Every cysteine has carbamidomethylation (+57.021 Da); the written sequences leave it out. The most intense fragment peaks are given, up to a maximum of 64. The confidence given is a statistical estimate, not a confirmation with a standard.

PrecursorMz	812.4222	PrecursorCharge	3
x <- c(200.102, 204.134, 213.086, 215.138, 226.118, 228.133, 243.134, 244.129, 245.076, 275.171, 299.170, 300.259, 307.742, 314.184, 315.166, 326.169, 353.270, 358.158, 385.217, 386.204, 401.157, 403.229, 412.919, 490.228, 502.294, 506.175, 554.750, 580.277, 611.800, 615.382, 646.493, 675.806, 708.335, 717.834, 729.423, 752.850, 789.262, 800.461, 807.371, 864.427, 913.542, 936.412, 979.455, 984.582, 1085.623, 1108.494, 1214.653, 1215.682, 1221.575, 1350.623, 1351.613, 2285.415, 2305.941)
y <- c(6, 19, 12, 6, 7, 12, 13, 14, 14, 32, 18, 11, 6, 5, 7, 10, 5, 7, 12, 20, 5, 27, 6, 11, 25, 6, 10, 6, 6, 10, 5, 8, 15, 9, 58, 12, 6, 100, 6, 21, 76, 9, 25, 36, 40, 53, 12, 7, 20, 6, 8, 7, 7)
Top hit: TAAAQHQGVDELETAIANLVQAGK
Posterior probability: 0.99
Elemental formula: C103H171N31O37 | Observed mass: 2434.245 Da
Interpreted peaks: int. AQ 200.10 | y2 204.13 | int. EL-CO 215.14 | b3-H2O 226.12 | int. NL 228.13 | int. EL 243.13 | b3 244.13 | int. DE 245.08 | y3 275.17 | int. IAN 299.17 | b4 315.17 | int. DEL 358.16 | y4-H2O 385.22 | y4-NH3 386.20 | y4 403.23 | b10++ 490.23 | y5 502.29 | b11++ 554.75 | b6 580.28 | y6 615.38 | b13++ 675.81 | b7 708.34 | b14-NH3++ 717.83 | y7 729.42 | b15-H2O++ 752.85 | y8 800.46 | b9 864.43 | y9 913.54 | b10 979.46 | y10 984.58 | y11 1085.62 | b11 1108.49 | y12 1214.65 | b12 1221.58 | b13 1350.62

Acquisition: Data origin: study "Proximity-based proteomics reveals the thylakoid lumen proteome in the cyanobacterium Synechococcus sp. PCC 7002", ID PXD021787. The study's record names Synechococcus sp. and Picosynechococcus sp. PCC 7002. Sample details: strain: PCC 7002; material: cells; medium: A+ medium, 37 °C, continuous light; treatment: biotin-phenol 2.5 mM 30 min then H2O2 10 mM 1 min (APEX2 labelling); extract: streptavidin enrichment of biotinylated proteins, on-bead trypsin digest. Protein digestion was performed with trypsin. Measurements were performed with Q Exactive HF-X as the instrument. The software merged each recognised isotope cluster into one peak at charge 1.